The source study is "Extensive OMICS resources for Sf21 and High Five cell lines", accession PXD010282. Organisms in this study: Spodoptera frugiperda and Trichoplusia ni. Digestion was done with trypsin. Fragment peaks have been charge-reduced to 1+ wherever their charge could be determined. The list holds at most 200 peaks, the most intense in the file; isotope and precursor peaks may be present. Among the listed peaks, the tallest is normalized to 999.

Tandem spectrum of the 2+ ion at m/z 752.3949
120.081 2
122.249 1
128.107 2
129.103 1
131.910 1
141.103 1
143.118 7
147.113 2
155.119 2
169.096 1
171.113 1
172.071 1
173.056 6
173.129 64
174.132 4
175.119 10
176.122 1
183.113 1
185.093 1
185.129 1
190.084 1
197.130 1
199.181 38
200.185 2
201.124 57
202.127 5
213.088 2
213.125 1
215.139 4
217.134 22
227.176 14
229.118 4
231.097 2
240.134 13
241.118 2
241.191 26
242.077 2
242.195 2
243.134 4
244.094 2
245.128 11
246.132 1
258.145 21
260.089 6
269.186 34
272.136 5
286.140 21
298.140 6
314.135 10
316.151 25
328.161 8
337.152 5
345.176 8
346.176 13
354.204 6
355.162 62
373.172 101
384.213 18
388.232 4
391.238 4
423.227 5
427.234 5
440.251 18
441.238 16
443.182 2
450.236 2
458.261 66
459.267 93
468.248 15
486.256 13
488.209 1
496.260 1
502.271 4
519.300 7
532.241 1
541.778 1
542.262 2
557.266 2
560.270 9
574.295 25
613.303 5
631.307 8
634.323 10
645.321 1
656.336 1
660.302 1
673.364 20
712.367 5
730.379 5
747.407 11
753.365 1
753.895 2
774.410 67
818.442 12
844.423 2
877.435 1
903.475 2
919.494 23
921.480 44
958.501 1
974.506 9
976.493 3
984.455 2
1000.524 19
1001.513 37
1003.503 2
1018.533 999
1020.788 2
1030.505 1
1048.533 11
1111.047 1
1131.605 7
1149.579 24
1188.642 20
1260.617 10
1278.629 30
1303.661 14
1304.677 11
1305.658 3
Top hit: SLDGIPFTVDAVNR [0.99]
Theoretical neutral mass: 1502.7729 Da
Error: +1.6 ppm
Explained intensity: 79%
Bond coverage: 11 of 13
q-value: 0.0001
Measured neutral mass: 1502.775 Da
Ion assignments:
120.08	F immonium
143.12	internal-GI-CO
171.11	internal-GI
173.06	internal-DG
173.13	a2
174.13	a2 isotope
175.12	y1
176.12	y1 isotope
183.11	b2-H2O
201.12	b2
202.13	b2 isotope
217.13	internal-PF-CO
229.12	internal-LD
245.13	internal-PF
246.13	internal-PF isotope
272.14	y2-NH3
286.14	internal-LDG
298.14	b3-H2O
316.15	b3
345.18	a4
346.18	internal-PFT
355.16	b4-H2O
373.17	b4
388.23	y3
458.26	a5
459.27	y4
468.25	b5-H2O
486.26	b5
557.27	y5-NH3
560.27	internal-PFTVD
574.30	y5
631.31	internal-PFTVDA
656.34	y6-NH3
673.36	y6
712.37	b7-H2O
730.38	b7
774.41	y7
903.48	y8-H2O
921.48	y8
1000.52	y9-H2O
1001.51	y9-NH3
1018.53	y9
1188.64	y11
1303.66	y12